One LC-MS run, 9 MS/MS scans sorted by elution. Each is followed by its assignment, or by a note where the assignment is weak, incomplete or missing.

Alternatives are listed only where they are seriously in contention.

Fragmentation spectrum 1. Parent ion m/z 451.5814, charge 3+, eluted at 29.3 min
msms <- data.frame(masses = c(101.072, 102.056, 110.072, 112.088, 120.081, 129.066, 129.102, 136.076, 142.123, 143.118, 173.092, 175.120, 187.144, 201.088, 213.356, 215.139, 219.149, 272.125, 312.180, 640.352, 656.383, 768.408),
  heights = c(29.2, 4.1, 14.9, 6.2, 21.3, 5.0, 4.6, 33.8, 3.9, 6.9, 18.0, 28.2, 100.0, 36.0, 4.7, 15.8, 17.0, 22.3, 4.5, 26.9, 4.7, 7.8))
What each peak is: 175.120 y1+, 312.180 y2+, 640.352 y6+, 768.408 y7+, 215.139 b2+, 187.144 a2+, 129.066 internal-GA, 173.092 internal-AE-CO, 201.088 internal-AE, 272.125 internal-AEA, 101.072 imm. Q, 102.056 imm. E, 110.072 imm. H, 112.088 imm. R-NH3
Likeliest peptide: TLAEAVQGASIHR (fairly high, 90%)
Calculated monoisotopic mass: 1351.7208 Da; Order not fixed by the main ion series: T1-L2, A3-V6, G8-I11

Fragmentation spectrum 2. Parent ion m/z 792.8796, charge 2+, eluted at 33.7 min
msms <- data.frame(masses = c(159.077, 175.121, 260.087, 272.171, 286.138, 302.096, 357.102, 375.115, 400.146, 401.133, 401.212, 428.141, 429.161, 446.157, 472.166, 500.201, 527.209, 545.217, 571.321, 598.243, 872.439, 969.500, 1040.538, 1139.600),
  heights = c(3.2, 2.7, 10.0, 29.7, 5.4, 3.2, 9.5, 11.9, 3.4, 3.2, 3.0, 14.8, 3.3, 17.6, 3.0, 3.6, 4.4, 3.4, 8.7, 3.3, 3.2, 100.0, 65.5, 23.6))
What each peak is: 175.121 y1+, 272.171 y2+, 401.212 y3+, 571.321 y5+, 872.439 y8+, 969.500 y9+, 1040.538 y10+, 1139.600 y11+, 260.087 b3+, 375.115 b4+, 446.157 b5+, 545.217 b6+, 357.102 b4-H2O+, 428.141 b5-H2O+, 527.209 b6-H2O+, 598.243 b7-H2O+, 286.138 internal-DAV, 302.096 internal-DDA
Likeliest peptide: SGDDAVAPTAEAVEPR (high, 99%)
Calculated monoisotopic mass: 1583.7427 Da; Order not fixed by the main ion series: S1-D3, T9-E11, A12-V13

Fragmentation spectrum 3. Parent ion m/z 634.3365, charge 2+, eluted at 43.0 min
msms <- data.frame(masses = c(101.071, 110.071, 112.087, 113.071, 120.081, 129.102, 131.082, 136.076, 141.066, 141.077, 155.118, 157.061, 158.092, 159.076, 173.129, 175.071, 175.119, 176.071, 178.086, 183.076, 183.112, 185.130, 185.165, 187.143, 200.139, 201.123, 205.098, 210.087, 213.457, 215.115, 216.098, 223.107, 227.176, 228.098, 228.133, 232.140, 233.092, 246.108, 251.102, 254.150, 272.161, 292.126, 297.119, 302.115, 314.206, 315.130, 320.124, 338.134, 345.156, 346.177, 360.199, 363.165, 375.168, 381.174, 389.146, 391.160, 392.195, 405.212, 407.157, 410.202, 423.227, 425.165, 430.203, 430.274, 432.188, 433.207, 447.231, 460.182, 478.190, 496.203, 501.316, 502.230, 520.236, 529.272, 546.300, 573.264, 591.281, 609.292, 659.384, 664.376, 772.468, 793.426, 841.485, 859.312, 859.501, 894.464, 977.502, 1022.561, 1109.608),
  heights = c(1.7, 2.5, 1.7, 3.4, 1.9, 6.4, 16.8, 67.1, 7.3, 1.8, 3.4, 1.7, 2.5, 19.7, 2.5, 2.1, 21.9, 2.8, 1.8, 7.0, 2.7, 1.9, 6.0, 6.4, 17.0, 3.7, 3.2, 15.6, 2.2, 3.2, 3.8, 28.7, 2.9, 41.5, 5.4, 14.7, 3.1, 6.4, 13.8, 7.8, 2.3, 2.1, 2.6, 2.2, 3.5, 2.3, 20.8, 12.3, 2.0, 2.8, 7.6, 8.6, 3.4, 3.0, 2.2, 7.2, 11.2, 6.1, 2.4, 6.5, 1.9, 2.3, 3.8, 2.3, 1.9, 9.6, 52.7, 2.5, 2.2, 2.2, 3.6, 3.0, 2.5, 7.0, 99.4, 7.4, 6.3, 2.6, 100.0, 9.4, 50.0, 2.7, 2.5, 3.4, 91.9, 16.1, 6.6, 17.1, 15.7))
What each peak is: 175.119 y1+, 232.140 y2+, 360.199 y3+, 447.231 y4+, 546.300 y5+, 659.384 y6+, 772.468 y7+, 859.501 y8+, 1022.561 y9+, 159.076 b2+, 246.108 b3+, 496.203 b5+, 609.292 b6+, 158.092 y1-NH3+, 215.115 y2-NH3+, 430.203 y4-NH3+, 529.272 y5-NH3+, 841.485 y8-H2O+, 141.066 b2-H2O+, 228.098 b3-H2O+, 391.160 b4-H2O+, 478.190 b5-H2O+, 591.281 b6-H2O+, 131.082 a2+, 157.061 internal-SS-H2O, 173.129 internal-SL-CO, 175.071 internal-SS, 183.112 internal-SL-H2O, 201.123 internal-SL, 216.098 internal-SQ, 223.107 internal-SY-CO, 227.176 internal-LI, 233.092 internal-SY-H2O, 251.102 internal-SY, 314.206 internal-SLI, 320.124 internal-SSY-H2O, 338.134 internal-SSY, 425.165 internal-SSYS, 101.071 imm. Q, 112.087 imm. R-NH3, 136.076 imm. Y
Likeliest peptide: ASSYSLIVSQGR (high, 99%)
Calculated monoisotopic mass: 1266.6568 Da; Order not fixed by the main ion series: A1-S2
Likely also present: NLM[Oxidation]TEYAGVVR (2+, m/z 634.81): 228.133 b2+, 375.168 b3+, 430.274 y4+, 501.316 y5+, 664.376 y6+, 793.426 y7+, 894.464 y8+

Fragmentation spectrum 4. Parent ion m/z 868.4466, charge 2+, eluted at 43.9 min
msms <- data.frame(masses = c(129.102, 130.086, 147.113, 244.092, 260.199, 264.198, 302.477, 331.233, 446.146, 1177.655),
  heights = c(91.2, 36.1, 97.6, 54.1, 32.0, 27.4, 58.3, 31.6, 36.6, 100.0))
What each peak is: 147.113 y1+, 260.199 y2+, 331.233 y3+, 1177.655 y11+, 244.092 b2+, 129.102 y1-H2O+, 130.086 y1-NH3+
Likeliest peptide: NESDLGGYKDVQVAIK (fairly high, 90%)
Calculated monoisotopic mass: 1734.8788 Da; Source protein: Peptide chain release factor 1 (prfA, A0ACD4B258); Order not fixed by the main ion series: N1-E2, S3-L5, G6-V13

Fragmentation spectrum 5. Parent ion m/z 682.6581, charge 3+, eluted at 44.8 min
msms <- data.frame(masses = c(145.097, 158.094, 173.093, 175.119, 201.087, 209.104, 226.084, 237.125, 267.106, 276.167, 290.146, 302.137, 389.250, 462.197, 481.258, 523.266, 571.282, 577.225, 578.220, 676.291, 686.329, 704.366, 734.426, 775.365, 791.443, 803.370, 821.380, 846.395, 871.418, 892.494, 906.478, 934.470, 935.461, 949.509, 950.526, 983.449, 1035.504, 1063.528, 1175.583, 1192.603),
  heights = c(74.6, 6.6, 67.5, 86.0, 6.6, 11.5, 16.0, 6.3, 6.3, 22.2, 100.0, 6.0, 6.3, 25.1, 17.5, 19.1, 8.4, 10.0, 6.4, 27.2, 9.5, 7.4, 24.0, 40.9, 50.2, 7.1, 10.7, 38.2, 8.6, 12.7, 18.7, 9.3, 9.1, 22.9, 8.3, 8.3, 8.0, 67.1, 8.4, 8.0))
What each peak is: 175.119 y1+, 290.146 y2+, 462.197 y4+, 577.225 y5+, 676.291 y6+, 775.365 y7+, 846.395 y8+, 983.449 y9+, 571.282 b5+, 821.380 b7+, 934.470 b8+, 158.094 y1-NH3+, 803.370 b7-H2O+, 209.104 internal-HA
Likeliest peptide: REGVEYSIEHAVVDGDDR (high, 99%)
Calculated monoisotopic mass: 2044.9450 Da; Order not fixed by the main ion series: R1-E5, Y6-S7, G15-D16

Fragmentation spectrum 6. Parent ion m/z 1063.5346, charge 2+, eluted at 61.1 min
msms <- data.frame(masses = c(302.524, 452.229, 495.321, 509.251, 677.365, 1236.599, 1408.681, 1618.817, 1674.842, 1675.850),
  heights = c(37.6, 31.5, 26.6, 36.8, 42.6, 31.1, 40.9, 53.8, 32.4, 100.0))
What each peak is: 677.365 y7+, 1674.842 y18+, 452.229 b4+, 509.251 b5+
Likeliest peptide: INSHGPIATGLSGEDAGLFGGR (low, 60%)

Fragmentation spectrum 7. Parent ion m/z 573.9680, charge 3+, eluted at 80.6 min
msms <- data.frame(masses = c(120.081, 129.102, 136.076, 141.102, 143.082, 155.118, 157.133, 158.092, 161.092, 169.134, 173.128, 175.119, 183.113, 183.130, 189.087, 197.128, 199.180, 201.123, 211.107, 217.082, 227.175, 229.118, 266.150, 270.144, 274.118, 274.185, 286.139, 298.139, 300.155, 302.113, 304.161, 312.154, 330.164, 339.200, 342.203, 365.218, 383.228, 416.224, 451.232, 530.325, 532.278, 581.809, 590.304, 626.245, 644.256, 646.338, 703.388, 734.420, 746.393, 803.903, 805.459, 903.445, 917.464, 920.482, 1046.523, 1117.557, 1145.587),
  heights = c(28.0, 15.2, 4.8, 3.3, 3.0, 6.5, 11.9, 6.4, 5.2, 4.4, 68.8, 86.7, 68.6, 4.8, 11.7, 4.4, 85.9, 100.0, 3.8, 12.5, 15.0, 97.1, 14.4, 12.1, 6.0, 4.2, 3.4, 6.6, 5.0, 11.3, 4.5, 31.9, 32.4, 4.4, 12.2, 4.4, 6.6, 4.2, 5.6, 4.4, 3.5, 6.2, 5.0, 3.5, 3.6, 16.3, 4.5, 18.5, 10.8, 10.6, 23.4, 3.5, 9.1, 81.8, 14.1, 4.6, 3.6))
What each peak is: 175.119 y1+, 304.161 y2+, 451.232 y3+, 532.278 y8++, 581.809 y9++, 646.338 y10++, 746.393 y12++, 803.903 y13++, 229.118 b2+, 330.164 b3+, 158.092 y1-NH3+, 590.304 y4-NH3+, 703.388 y5-NH3+, 1046.523 y8-NH3+, 1145.587 y9-NH3+, 211.107 b2-H2O+, 312.154 b3-H2O+, 201.123 a2+, 189.087 internal-DT-CO, 217.082 internal-DT, 120.081 imm. F
Likeliest peptide: LDTVEVEDVLRFER (high, 99%)
Calculated monoisotopic mass: 1718.8839 Da; Order not fixed by the main ion series: E7-R11
Likely also present: LIDAGFILER (2+, m/z 573.83): 227.175 b2+, 342.203 b3+, 734.420 y6+, 805.459 y7+, 920.482 y8+

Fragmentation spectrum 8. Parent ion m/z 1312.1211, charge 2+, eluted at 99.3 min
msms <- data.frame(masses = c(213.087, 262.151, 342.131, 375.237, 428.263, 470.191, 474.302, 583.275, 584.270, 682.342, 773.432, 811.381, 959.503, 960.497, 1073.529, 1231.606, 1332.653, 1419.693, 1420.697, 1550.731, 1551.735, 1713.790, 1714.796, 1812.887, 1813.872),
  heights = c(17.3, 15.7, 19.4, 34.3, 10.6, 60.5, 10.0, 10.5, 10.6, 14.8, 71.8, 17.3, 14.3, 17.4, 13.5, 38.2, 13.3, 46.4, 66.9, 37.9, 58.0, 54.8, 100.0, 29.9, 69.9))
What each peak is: 262.151 y2+, 375.237 y3+, 474.302 y4+, 773.432 y7+, 959.503 y9+, 1231.606 y12+, 1332.653 y13+, 1419.693 y14+, 1550.731 y15+, 1713.790 y16+, 811.381 b7+, 213.087 internal-PD, 342.131 internal-PDE, 470.191 internal-PDEQ, 583.275 internal-PDEQI, 682.342 internal-PDEQIV, 1420.697 y14+ isotope, 1551.735 y15+ isotope, 1714.796 y16+ isotope
Likeliest peptide: DLPDEQIVYMSTGSQGEPMAVLSR (fairly high, 90%)
Calculated monoisotopic mass: 2622.2306 Da; Order not fixed by the main ion series: D1-I7, G13-Q15, G16-E17, P18-A20, S23-R24

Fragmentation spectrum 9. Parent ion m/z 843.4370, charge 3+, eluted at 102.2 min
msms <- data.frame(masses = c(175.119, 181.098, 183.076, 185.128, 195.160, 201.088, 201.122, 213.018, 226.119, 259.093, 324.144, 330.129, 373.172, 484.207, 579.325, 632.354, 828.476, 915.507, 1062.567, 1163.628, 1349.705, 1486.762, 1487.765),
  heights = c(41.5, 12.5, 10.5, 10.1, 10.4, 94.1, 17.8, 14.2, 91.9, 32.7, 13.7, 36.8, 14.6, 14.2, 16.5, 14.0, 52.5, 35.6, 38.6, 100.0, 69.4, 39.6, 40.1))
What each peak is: 175.119 y1+, 632.354 y5+, 828.476 y7+, 915.507 y8+, 1062.567 y9+, 1163.628 y10+, 1349.705 y11+, 1486.762 y12+, 373.172 b4+, 226.119 b3-H2O+, 484.207 b5-H2O+, 183.076 internal-AE-H2O, 185.128 internal-IA, 201.088 internal-AE, 201.122 internal-VT, 259.093 internal-EE, 324.144 internal-HW, 330.129 internal-AEE, 1487.765 y12+ isotope
Likeliest peptide: ATAEEVAVTGIHWTFSPVLC[Carbamidomethyl]IAR (fairly high, 90%)
Calculated monoisotopic mass: 2527.2893 Da; Order not fixed by the main ion series: A1-E4, E5-I11, P17-V18, L19-A22

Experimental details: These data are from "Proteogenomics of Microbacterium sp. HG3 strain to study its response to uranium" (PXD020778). Organism: Microbacterium sp. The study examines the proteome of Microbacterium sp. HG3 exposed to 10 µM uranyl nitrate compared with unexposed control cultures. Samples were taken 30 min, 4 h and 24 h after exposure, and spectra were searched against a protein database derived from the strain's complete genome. Conditions of this sample: strain: HG3. Digestion: trypsin. Instrument = Q Exactive HF.